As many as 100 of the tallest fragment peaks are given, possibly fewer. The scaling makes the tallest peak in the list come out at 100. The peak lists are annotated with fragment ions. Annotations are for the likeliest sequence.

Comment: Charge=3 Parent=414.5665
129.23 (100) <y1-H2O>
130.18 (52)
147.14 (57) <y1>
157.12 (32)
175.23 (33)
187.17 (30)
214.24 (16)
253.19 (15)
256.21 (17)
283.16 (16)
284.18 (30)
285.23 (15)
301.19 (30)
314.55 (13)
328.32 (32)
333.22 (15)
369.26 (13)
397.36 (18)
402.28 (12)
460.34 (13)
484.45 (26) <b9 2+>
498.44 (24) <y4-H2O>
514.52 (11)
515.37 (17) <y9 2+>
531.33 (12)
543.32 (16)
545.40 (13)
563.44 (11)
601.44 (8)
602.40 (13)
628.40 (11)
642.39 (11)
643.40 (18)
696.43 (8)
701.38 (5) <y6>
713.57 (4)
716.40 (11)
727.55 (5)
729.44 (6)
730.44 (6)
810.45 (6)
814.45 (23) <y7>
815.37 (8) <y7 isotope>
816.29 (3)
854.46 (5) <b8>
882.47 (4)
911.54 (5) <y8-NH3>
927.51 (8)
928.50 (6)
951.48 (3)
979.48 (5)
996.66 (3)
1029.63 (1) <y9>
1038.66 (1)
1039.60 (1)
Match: DPTNLQGKLQK (prob. 0.95)
Monoisotopic mass: 1240.6776 Da; Explained intensity: 31%; Backbone bonds with an ion: 6 of 10; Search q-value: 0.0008; Source protein: Spectrin alpha chain, non-erythrocytic 1 (Sptan1, P16546); Protein's organism: Mus musculus; Observed mass: 1240.678 Da

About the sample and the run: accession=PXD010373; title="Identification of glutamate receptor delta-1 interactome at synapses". This sample is of Mus musculus origin. Sample details: strain: Swiss; material: brain synaptic membrane fraction; time: postnatal day 15; extract: immunoprecipitation, on-bead tryptic digest. Digestion of the proteins employed trypsin. The measurements used Orbitrap Fusion Lumos as the mass spectrometer and HCD for fragmentation. Expect fragment mass errors of up to 0.5 m/z.